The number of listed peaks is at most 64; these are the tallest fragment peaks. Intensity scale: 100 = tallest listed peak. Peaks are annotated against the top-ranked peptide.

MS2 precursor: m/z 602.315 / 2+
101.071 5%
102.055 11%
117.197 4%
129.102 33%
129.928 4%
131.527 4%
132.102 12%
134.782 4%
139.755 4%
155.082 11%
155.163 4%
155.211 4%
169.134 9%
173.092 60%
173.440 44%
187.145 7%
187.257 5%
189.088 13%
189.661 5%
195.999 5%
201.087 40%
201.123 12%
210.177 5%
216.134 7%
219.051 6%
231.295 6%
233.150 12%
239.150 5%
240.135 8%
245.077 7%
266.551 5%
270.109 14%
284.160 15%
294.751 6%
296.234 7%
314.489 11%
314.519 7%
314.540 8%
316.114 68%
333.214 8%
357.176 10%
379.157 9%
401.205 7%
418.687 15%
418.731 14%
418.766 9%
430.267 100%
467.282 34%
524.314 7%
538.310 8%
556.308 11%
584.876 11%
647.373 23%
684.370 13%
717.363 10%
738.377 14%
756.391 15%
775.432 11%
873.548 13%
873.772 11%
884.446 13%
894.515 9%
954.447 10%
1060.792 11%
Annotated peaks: immonium Q = 101.071, immonium E = 102.055, y_1 = 132.102, a_2 = 173.092, b_2 = 201.087, y_2 = 233.150, b_3 = 316.114, DLQ internal = 357.176, y_6 = 647.373, b_7-18 = 738.377, b_7 = 756.391, y_7 = 775.432, b_8 = 884.446, b_9-17 = 954.447
Call: AEDLQKAQSTI (prob. 99%)
Mods: none
Molecular formula: C50H86N14O20
Intensity explained: 34%
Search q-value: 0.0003
Taxon: Homo sapiens

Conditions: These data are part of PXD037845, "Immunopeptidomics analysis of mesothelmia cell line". Source species: Homo sapiens. The experiment did not involve protease digestion of the sample. Note that the instrument was Orbitrap Fusion.